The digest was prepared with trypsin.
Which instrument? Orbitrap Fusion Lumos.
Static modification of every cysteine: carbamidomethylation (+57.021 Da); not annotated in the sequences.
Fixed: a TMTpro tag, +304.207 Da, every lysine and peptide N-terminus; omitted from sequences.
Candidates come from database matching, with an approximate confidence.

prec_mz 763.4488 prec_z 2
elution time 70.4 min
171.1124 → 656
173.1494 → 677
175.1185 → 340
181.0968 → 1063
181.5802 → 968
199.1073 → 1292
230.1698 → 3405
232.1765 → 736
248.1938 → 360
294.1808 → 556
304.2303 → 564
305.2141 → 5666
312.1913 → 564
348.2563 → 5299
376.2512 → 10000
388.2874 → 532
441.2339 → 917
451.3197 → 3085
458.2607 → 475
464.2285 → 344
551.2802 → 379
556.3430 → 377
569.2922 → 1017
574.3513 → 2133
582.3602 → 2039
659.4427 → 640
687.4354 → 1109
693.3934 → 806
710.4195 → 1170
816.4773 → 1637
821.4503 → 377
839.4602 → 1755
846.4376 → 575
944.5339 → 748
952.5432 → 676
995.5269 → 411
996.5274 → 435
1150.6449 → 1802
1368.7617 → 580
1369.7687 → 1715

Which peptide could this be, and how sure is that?
APTIEQMK
Confidence in the match: 99%

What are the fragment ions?
m/z 376.2512: b1
m/z 305.2141: cleaved tag
m/z 348.2563: a1
m/z 451.3197: y1
m/z 574.3513: b3
m/z 582.3602: y2
m/z 1150.6449: y7
m/z 839.4602: y4
m/z 816.4773: b5
m/z 199.1073: internal PT
m/z 710.4195: y3
m/z 687.4354: b4
m/z 181.0968: internal PT-H2O
m/z 569.2922: internal PTIEQ
m/z 441.2339: internal PTIE
m/z 693.3934: y3-NH3
m/z 944.5339: b6
m/z 952.5432: y5
m/z 171.1124: internal PT-CO
m/z 659.4427: a4
m/z 312.1913: internal PTI
m/z 294.1808: internal PTI-H2O
m/z 556.3430: b3-H2O
m/z 821.4503: y4-H2O

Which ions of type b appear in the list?
b1, b3, b4, b5 and b6.

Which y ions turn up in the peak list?
y1, y2, y3, y4, y5 and y7.